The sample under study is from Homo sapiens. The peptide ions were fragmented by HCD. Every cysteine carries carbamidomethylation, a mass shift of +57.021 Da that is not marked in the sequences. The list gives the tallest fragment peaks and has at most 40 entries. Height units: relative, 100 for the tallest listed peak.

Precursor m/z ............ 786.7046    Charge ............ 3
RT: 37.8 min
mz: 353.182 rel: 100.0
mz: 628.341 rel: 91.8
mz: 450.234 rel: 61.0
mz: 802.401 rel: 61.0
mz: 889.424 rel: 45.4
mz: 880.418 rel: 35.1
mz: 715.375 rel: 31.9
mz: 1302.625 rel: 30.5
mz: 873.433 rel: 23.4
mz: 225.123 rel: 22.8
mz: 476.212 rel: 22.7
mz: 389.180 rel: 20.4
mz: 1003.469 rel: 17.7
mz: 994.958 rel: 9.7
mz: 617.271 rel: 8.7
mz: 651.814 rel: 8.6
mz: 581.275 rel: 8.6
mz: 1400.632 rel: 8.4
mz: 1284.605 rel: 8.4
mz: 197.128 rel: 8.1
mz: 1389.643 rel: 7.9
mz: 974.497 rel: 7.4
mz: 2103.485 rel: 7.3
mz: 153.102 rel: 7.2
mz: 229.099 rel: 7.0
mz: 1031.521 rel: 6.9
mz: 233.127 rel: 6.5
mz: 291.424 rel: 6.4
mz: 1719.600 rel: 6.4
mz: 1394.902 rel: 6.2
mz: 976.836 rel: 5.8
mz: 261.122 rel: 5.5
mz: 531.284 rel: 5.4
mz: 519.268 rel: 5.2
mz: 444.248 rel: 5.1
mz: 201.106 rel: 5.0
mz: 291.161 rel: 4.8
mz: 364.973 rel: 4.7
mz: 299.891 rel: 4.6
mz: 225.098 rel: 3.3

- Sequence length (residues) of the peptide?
  Peptide length = 23 residues.

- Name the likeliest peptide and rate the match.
  (pyro)-QLQPMPYQSPSSGTASSPSPATR
Reliability: near certain

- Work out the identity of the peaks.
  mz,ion
444.25,y4+
531.28,y5+
628.34,y6+
715.38,y7+
802.40,y8+
873.43,y9+
974.50,y10+
1031.52,y11+
1302.63,y14+
651.81,y14++
1389.64,y15+
889.42,y18++
1003.47,y20++
225.12,b2+
353.18,b3+
450.23,b4+
581.28,b5+
1284.61,y14-H2O+
880.42,y18-H2O++
994.96,y20-NH3++
197.13,a2+
201.11,int(PM-CO)
229.10,int(PM)
233.13,int(PY-CO)
261.12,int(PY)
389.18,int(PYQ)
476.21,int(PYQS)
617.27,int(PMPYQ)

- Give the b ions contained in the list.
  b2, b3, b4 and b5.

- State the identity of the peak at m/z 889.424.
  Peak m/z 889.424 -> y18++: the last 18 residues (PYQSPSSGTASSPSPATR), charge 2+.